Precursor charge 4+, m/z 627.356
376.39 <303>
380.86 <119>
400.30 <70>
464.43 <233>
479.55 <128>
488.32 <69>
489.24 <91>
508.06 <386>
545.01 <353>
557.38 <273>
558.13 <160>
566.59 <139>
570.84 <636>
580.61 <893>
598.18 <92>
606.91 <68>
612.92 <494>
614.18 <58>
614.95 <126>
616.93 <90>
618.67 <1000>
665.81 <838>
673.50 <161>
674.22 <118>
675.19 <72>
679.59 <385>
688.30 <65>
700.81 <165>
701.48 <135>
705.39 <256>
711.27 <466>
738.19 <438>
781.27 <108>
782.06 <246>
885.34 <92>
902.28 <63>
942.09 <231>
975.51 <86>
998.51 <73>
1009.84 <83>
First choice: (tmt)-TLDSVTELASEVSQLNTIK(tmt) 90%
Mods: a TMT 6/10/11-plex tag on the N-terminus and a TMT 6/10/11-plex tag on K19
Molecular formula: C103[13C]8H190N24[15N]2O38
Calculated mass: 2505.3943 Da
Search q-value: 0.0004
Protein: Thyroid receptor-interacting protein 11 (TRIP11, Q15643)
Taxon: Homo sapiens
Observed mass: 2505.395 Da
What each peak is:
580.61: b9^2
738.19: b12^2
679.59: b11-18^2
376.39: y1
566.59: y8^2
614.95: b10-18^2
674.22: y10^2
781.27: b13^2
489.24: y2
975.51: b7
1009.84: b17^2
488.32: b7^2
688.30: b11^2
902.28: b15^2

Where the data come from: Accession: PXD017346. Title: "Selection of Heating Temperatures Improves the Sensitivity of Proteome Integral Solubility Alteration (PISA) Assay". This sample is of Homo sapiens origin. Sample details: material: cell line lysate. Proteolysis: trypsin. Mass spectrometer: Orbitrap Fusion. Fragmentation method: CID. Fragment tolerance: 0.5 m/z.